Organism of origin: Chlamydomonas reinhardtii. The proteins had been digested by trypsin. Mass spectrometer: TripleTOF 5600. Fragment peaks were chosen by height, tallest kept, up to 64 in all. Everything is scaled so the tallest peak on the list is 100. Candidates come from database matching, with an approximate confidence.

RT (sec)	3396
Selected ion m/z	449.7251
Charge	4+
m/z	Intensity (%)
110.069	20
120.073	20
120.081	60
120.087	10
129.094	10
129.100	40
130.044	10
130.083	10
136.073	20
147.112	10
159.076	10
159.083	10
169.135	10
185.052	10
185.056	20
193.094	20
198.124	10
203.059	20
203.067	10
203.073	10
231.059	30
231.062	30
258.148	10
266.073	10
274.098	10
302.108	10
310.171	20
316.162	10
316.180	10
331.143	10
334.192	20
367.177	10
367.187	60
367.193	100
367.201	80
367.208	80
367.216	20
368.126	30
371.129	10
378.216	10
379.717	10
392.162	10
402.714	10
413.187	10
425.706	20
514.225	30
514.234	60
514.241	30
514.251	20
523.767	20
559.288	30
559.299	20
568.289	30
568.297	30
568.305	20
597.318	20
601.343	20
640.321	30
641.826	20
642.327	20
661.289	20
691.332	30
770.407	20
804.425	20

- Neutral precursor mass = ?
  Multiplying (m/z − 1.00728) by 4 gives a neutral mass of 1794.871 Da.

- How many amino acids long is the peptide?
  Residues: 16.

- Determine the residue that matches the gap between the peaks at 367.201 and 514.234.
  Subtraction gives 147.033, which matches the residue mass of methionine (M) with oxidation (147.035).

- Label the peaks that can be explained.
    147.112 y(1)
  310.171 y(2)
  367.201 y(3)
  514.234 y(4)
  661.289 y(5)
  640.321 y(11)(2+)
  231.062 b(2)
  425.706 b(8)(2+)
  568.289 b(11)(2+)
  641.826 b(12)(2+)
  523.767 b(10)-H2O(2+)
  559.288 b(11)-H2O(2+)
  203.067 a(2)
  274.098 a(3)
  368.126 internal M[+15.9949]GY
  110.069 immonium H
  120.081 immonium F
  136.073 immonium Y
  642.327 b(12)(2+) isotope

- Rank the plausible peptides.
  DDASKPVHLTAFM[+15.9949]GYK (0.99)